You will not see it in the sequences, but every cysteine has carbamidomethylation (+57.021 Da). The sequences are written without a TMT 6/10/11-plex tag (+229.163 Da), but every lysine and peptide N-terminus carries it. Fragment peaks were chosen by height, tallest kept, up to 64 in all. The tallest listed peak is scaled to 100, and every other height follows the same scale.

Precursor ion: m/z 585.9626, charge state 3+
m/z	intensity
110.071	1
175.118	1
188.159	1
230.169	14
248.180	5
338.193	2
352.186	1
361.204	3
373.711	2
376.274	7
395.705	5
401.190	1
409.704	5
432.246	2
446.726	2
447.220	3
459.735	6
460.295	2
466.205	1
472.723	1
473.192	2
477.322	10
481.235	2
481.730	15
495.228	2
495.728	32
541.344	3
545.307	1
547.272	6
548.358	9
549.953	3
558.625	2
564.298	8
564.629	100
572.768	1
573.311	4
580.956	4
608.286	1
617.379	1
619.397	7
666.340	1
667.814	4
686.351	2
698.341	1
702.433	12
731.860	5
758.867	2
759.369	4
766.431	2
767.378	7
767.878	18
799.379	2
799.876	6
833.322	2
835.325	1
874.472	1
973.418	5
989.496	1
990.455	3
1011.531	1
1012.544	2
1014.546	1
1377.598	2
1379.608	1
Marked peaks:
| m/z | ion |
|---|---|
| 376.274 | y1 +K |
| 477.322 | y2 +T |
| 548.358 | y3 +A |
| 619.397 | y4 +A |
| 766.431 | y5 +M[Oxidation] |
| 698.341 | y11(2+) |
| 432.246 | b2 +MA |
| 547.272 | b3 +D |
| 352.186 | b4(2+) +R |
| 409.704 | b5(2+) +D |
| 990.455 | b7 +GD |
| 495.728 | b7(2+) |
| 460.295 | y2-17 |
| 702.433 | y5-64 |
| 666.340 | y11-64(2+) |
| 686.351 | b4-17 |
| 401.190 | b5-17(2+) |
| 973.418 | b7-17 |
| 564.629 | parent-64(3+) |
| 230.169 | intact tag |
Candidate: MADRDGDM[Oxidation]AATK
ID confidence: 0.99
Molecular formula: C65[13C]8H124N18[15N]2O25S2
Calculated mass: 1754.8697 Da
Precursor error: -2.1 ppm
Matched intensity: 61%
Taxon: Gallus gallus
Neutral mass: 1754.866 Da
Order taken from the database: G6-D7

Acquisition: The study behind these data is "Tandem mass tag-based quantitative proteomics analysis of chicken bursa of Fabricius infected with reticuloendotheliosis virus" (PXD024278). Sample from Gallus gallus. Experimental condition: strain: specific-pathogen-free chicken; material: bursa of Fabricius; fraction: 5. The peptides result from digestion with trypsin. Peptides were fragmented with HCD and the spectra were recorded on Q Exactive Plus.